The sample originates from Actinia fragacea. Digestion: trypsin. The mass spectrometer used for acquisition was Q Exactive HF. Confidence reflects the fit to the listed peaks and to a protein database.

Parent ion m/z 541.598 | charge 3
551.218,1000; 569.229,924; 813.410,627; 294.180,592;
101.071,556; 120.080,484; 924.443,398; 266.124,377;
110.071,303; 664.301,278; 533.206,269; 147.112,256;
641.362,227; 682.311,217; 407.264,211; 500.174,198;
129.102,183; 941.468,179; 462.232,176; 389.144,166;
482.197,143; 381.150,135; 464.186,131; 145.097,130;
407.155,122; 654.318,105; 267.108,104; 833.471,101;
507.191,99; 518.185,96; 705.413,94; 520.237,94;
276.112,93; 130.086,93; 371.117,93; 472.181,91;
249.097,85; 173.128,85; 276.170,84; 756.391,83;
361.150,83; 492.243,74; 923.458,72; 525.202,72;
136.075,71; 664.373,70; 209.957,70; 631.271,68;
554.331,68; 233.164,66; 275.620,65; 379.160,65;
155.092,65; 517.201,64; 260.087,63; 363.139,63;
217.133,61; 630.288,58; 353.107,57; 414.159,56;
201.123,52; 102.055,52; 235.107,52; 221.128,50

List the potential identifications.
HQDTSIQGDSFIFK
Chance of being right: 0.99

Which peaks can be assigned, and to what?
[(101.07, "imm Q"), (110.07, "imm H"), (120.08, "imm F"), (129.10, "y1-H2O"), (130.09, "y1-NH3"), (147.11, "y1"), (173.13, "int SI-CO"), (201.12, "int SI"), (235.11, "int SF"), (249.10, "b2-NH3"), (260.09, "int GDS"), (266.12, "b2"), (276.11, "b5-H2O++"), (276.17, "y2-H2O"), (294.18, "y2"), (363.14, "b3-H2O"), (381.15, "b3"), (407.16, "int GDSF"), (407.26, "y3"), (462.23, "y8-H2O++"), (464.19, "b4-H2O"), (482.20, "b4"), (551.22, "b5-H2O"), (554.33, "y4"), (569.23, "b5"), (641.36, "y5"), (654.32, "a6"), (664.30, "b6-H2O"), (682.31, "b6"), (756.39, "y6"), (813.41, "y7"), (923.46, "y8-H2O"), (924.44, "y8-NH3"), (941.47, "y8")]

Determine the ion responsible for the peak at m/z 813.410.
m/z 813.410 corresponds to y7, i.e. the last 7 residues (GDSFIFK), charge 1+.

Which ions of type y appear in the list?
y1, y2, y3, y4, y5, y6, y7 and y8.